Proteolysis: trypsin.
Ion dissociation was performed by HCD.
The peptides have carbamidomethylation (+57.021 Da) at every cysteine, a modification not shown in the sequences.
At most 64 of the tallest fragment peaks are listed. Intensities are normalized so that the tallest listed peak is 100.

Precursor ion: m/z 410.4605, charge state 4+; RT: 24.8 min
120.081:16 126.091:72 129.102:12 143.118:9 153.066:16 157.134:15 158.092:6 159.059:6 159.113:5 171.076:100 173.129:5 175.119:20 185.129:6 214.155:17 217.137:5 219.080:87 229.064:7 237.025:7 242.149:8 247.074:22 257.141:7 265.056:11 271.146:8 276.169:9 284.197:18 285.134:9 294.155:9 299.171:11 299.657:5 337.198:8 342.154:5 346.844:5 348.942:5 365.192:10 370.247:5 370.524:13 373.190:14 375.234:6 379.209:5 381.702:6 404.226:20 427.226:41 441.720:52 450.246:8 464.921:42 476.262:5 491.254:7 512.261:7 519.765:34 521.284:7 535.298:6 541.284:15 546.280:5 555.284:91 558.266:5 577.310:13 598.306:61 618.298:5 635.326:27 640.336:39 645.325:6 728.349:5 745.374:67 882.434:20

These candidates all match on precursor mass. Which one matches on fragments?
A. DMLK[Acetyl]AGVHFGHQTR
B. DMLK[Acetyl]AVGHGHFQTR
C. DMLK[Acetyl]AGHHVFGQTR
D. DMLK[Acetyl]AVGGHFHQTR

DMLK[Acetyl]AGVHFGHQTR (A). Compare the matched b and y ions: 21 for A, 16 for B, 13 for C and 16 for D.

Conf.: probable, 90%
Peak labels:
mz,ion
120.08,imm. F
126.09,imm. K(ac)-NH3
143.12,imm. K(ac)
158.09,y1-NH3
175.12,y1
214.16,int K[Acetyl]A-CO
219.08,a2
229.06,b2-H2O
242.15,int K[Acetyl]A
247.07,b2
257.14,int HF-CO
271.15,y4^2
276.17,y2
284.20,int LK[Acetyl]
285.13,int HF
294.16,int GVH
299.17,int K[Acetyl]AG
299.66,y5^2
342.15,int HFG
346.84,y9^3
348.94,y12^4
365.19,int AGVH
370.52,y10^3
373.19,y6^2
381.70,y13^4
404.23,y3
427.23,y11^3
441.72,y7^2
464.92,y12^3
491.25,y8^2
519.77,y9^2
541.28,y4
546.28,y10-H2O^2
555.28,y10^2
598.31,y5
618.30,b11^2
640.34,y11^2
728.35,y6-NH3
745.37,y6
882.43,y7